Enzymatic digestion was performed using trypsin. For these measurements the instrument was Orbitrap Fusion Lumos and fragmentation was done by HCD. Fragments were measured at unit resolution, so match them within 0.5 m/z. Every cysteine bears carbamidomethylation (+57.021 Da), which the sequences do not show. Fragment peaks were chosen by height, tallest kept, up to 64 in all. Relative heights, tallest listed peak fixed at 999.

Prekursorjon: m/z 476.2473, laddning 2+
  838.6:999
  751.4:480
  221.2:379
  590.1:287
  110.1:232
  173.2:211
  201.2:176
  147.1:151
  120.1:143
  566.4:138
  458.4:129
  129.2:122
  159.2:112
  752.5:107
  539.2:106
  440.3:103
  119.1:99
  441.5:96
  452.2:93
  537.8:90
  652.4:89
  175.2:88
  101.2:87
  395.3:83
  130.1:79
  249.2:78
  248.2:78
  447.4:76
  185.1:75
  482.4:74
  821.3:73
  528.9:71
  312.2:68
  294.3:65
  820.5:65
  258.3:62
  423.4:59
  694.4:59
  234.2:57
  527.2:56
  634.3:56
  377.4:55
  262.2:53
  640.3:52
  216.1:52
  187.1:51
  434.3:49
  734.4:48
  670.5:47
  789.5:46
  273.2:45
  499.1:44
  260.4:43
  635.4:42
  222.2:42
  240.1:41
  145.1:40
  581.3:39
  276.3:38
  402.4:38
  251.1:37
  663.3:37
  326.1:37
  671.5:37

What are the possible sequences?
  ISGQNGTFK - near certain

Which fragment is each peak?
120.1 [imm(F)]; 129.2 [y1-H2O]; 147.1 [y1]; 173.2 [a2]; 201.2 [b2]; 240.1 [b3-H2O]; 258.3 [b3]; 276.3 [y2-H2O]; 294.3 [y2]; 395.3 [y3]; 434.3 [y4-H2O]; 452.2 [y4]; 539.2 [b6-H2O]; 566.4 [y5]; 640.3 [b7-H2O]; 694.4 [y6]; 734.4 [y7-NH3]; 751.4 [y7]; 752.5 [y7 13C]; 820.5 [y8-H2O]; 838.6 [y8]

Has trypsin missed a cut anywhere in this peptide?
It has none.

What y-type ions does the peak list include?
y1, y2, y3, y4, y5, y6, y7 and y8.

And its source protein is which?
Serine/threonine-protein kinase VRK2 (VRK2, Q86Y07, Homo sapiens), residues 131 to 139.